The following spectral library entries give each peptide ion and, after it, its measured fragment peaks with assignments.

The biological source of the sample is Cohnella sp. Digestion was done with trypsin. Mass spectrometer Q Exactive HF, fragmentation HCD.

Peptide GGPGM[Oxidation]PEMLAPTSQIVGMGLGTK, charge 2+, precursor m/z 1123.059
129.103,11 = y1-H2O
136.076,15
147.113,16 = y1
172.108,12
216.331,13
216.355,11
227.102,7 = int. PE
261.156,20
269.125,9 = b4
283.140,21
302.118,11 = int. PGM[Oxidation]
303.498,21
303.540,12
305.183,13 = y3
324.167,16
352.162,100 = b5-CH4SO
368.228,6
390.200,14
416.160,59 = b5
475.287,16 = y5
503.285,10
542.265,17 = int. PEMLA
606.328,6 = y6
642.265,9 = b7
663.349,39 = y7
762.414,18 = y8
773.300,8 = b8
794.373,7
815.382,6
868.370,11 = b9-H2O
875.482,9
886.375,20 = b9
893.424,18 = b10-CH4SO
901.959,9
915.475,8 = y18 2+
923.463,6
937.462,7
939.404,9 = b10-H2O
946.439,8
948.461,12
949.520,6
955.470,54
957.414,33 = b10
1066.037,15 = y21 2+
1082.034,7
1087.502,6
1090.602,8 = y11
1091.060,23 = p-CH4SO 2+
1105.530,10
1114.068,8 = p-H2O 2+
1114.540,19 = p-NH3 2+
1115.022,11
1187.523,6
1271.696,7
1288.694,100 = y13
1359.733,49 = y14
1407.689,7
1472.795,22 = y15
1499.729,8
1514.700,13
1603.866,16 = y16
1627.771,8
1829.971,39 = y18
1830.958,51
Match confidence: 0.99

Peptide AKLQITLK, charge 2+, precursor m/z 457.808
101.072,6 = Imm-Q
102.056,7
110.072,8
120.081,37
127.087,5
128.108,5
129.066,8
129.103,100 = y1-H2O
130.087,27 = y1-NH3
136.076,39
143.119,5
147.077,5
147.113,27 = y1
155.082,15
155.118,4
157.134,6
169.097,5
171.114,6
173.129,10
175.120,26
176.108,5
183.113,7 = b2-NH3
183.150,7
185.166,5
197.129,21
200.140,16 = b2
201.124,10
211.144,6
213.161,9
215.139,20
221.129,6
225.123,5
226.156,5
229.119,5
236.000,5
242.150,6
244.166,7
246.183,6
248.161,6
254.150,6
260.198,5 = y2
283.144,5
292.181,5
303.214,5
303.508,5
304.026,9
322.189,8
336.671,5
340.028,7
341.181,6
361.244,8 = y3
362.205,10
400.722,15
422.289,13 = y7 2+
441.285,5 = b4
509.273,18
583.358,21
602.391,9 = y5
632.347,5
667.403,6
672.331,16
703.384,7
715.473,39 = y6
800.435,4
Match confidence: 0.99